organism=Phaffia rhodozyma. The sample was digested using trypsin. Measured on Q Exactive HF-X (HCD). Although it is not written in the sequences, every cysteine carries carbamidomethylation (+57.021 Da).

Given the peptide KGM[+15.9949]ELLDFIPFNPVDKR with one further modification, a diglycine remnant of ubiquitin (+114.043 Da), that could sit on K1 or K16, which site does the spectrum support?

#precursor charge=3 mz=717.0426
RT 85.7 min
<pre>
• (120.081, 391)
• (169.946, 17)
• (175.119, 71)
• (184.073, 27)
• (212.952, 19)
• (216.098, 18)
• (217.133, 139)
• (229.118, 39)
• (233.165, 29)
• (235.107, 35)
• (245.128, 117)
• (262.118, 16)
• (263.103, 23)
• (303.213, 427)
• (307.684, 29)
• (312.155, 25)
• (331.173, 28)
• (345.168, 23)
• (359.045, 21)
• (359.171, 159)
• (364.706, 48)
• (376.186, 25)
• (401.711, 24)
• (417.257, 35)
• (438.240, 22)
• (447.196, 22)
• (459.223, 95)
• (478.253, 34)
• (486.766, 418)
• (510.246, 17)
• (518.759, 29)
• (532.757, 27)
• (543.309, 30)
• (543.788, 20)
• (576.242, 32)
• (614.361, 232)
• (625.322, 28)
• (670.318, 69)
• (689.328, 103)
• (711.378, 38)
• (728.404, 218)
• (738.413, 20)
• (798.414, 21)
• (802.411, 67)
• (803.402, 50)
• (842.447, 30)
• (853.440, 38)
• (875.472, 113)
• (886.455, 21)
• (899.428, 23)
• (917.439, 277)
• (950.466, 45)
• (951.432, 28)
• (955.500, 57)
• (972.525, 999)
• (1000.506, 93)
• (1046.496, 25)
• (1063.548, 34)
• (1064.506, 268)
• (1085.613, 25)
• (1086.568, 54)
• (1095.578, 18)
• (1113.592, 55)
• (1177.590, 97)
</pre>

Modification at K1 explains y2+ at 303.213, y8++ at 486.766 and y8+ at 972.525; modification at K16 does not. Modified at K1: K[+114.0429]GM[+15.9949]ELLDFIPFNPVDKR.

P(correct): 99%
Interpreted peaks:
120.081  F immonium
175.119  y1+
217.133  PF-CO internal
229.118  LD internal
235.107  DF-CO internal
245.128  PF internal
262.118  FN internal
263.103  DF internal
303.213  y2+
307.684  y5++
312.155  PVD internal
345.168  b5++
359.171  PFN internal
364.706  y6++
376.186  LDF internal
401.711  b6++
438.240  y7++
459.223  b7++
478.253  y8-NH3++
486.766  y8++
532.757  b8++
543.309  y9++
576.242  b4+
614.361  y5+
670.318  PFNPVD internal
689.328  b5+
728.404  y6+
738.413  b6-CH4SO+
802.411  b6+
853.440  b7-CH4SO+
875.472  y7+
899.428  b7-H2O+
917.439  b7+
955.500  y8-NH3+
972.525  y8+
1000.506  b8-CH4SO+
1046.496  b8-H2O+
1064.506  b8+
1085.613  y9+
1113.592  b9-CH4SO+
1177.590  b9+